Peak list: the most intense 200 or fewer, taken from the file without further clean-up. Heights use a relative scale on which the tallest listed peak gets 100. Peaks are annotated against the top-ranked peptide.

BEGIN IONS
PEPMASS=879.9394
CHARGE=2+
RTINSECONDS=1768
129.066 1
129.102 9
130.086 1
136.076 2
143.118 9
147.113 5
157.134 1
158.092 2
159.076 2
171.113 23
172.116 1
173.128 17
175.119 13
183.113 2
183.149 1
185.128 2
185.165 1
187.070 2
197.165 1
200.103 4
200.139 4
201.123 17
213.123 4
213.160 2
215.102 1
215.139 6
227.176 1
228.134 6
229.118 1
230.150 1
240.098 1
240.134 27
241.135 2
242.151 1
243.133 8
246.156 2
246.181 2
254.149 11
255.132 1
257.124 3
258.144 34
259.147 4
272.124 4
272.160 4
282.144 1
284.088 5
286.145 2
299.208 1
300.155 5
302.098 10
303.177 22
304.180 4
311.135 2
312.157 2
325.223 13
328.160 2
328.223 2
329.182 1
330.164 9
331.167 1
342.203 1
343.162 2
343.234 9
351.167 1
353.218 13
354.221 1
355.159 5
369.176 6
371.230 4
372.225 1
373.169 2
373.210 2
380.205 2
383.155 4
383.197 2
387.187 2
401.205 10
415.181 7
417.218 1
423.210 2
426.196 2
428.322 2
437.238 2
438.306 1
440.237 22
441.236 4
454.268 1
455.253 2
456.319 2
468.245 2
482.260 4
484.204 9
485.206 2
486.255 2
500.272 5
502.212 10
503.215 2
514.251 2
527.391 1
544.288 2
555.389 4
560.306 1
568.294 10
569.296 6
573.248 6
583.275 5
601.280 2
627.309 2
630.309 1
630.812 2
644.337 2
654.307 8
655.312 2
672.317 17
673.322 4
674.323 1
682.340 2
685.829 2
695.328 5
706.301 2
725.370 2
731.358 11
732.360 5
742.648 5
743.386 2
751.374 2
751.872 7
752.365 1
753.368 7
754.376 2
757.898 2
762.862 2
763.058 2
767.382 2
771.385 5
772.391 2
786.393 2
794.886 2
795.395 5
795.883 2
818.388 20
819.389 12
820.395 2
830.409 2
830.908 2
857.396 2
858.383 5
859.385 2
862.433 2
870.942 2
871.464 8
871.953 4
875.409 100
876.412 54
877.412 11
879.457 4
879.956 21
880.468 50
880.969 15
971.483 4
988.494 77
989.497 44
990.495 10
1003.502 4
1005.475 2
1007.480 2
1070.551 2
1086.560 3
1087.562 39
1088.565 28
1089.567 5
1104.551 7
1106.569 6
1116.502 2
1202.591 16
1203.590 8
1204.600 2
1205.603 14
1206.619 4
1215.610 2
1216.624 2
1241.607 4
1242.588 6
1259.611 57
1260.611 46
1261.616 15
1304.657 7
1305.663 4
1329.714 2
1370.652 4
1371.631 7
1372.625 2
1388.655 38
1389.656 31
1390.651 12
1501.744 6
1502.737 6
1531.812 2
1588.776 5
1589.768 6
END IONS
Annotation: {"875.409": "y8", "988.494": "y9", "1259.611": "y12", "876.412": "y8 M+1", "1260.611": "y12 M+1", "989.497": "y9 M+1", "1087.562": "y10", "1388.655": "y13", "258.144": "b3", "1389.656": "y13 M+1", "1088.565": "y10 M+1", "240.134": "b3-H2O", "171.113": "b2", "303.177": "y3", "440.237": "y4", "818.388": "y7", "173.128": "internal SL-CO", "672.317": "b7", "201.123": "internal SL", "1202.591": "y11", "1261.616": "y12 M+2", "353.218": "b4-H2O", "175.119": "y1", "1390.651": "y13 M+2", "819.389": "y7 M+1", "254.149": "internal ASL-H2O", "731.358": "y6", "877.412": "y8 M+2", "990.495": "y9 M+2", "568.294": "y5", "302.098": "internal EGD", "401.205": "internal ASLE", "143.118": "a2", "330.164": "internal SLE", "654.307": "b7-H2O", "1203.590": "y11 M+1", "243.133": "internal LE", "753.368": "b8-H2O", "415.181": "internal LEGD", "1371.631": "y13-NH3", "1589.768": "y15 M+1", "215.139": "internal LE-CO", "1242.588": "y12-NH3", "1502.737": "y14 M+1", "1501.744": "y14", "569.296": "y5 M+1", "500.272": "b5", "1089.567": "y10 M+2", "732.360": "y6 M+1", "771.385": "b8", "858.383": "y8-NH3", "1588.776": "y15", "284.088": "internal EGD-H2O", "300.155": "internal LEG", "371.230": "b4", "259.147": "b3 M+1", "272.124": "internal GDV", "304.180": "y3 M+1", "441.236": "y4 M+1", "272.160": "internal ASL", "673.322": "b7 M+1", "1241.607": "y12-H2O", "482.260": "b5-H2O", "1370.652": "y13-H2O", "754.376": "b8-H2O M+1", "544.288": "y10^2", "387.187": "internal SLEG", "246.156": "y2", "870.942": "p-H2O^2", "830.409": "y16^2", "159.076": "internal AS", "685.829": "y13-H2O^2", "772.391": "b8 M+1", "183.113": "internal SL-H2O", "630.812": "y12^2 M+1", "751.374": "y14^2", "857.396": "y8-H2O", "1204.600": "y11 M+2", "136.076": "Y immonium", "794.886": "y15^2", "655.312": "b7-H2O M+1", "830.908": "y16^2 M+1", "859.385": "y8-NH3 M+1", "1372.625": "y13-NH3 M+1", "423.210": "y4-NH3", "213.160": "internal VL", "820.395": "y7 M+2", "312.157": "internal SLE-H2O", "158.092": "y1-NH3", "187.070": "internal EG", "241.135": "b3-H2O M+1", "674.323": "b7 M+2", "630.309": "y12^2", "185.165": "internal VL-CO", "354.221": "b4-H2O M+1", "282.144": "internal LEG-H2O", "215.102": "internal DV", "331.167": "internal SLE M+1", "172.116": "b2 M+1", "129.066": "internal GA", "230.150": "a3"}
Proposed sequence: VASLEGDVLGSYQHGAR
Confidence in the match: 0.99
Mods: none; Chemical formula: C75H119N23O26; Calculated monoisotopic mass: 1757.8697 Da; Precursor mass error: -3.1 ppm
Probable co-eluting peptide: KTLLVTTGSEAVENAVK, charge 2, m/z 880.50; its peaks: y1 147.113, y2 246.181, b3 343.234, b4 456.319, b5 555.389, y5 560.306, y10 1003.502, y11 1104.551, y12 1205.603

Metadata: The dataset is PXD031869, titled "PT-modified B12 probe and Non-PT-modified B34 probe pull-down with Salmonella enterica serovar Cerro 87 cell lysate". Sample origin: Salmonella enterica subsp. enterica serovar Cerro. Sample details: strain: Cerro 87; material: cell lysate pull-down; medium: LB; treatment: PT-modified DNA probe B12 pull-down. Protein cleavage by trypsin. These spectra were measured on Q Exactive.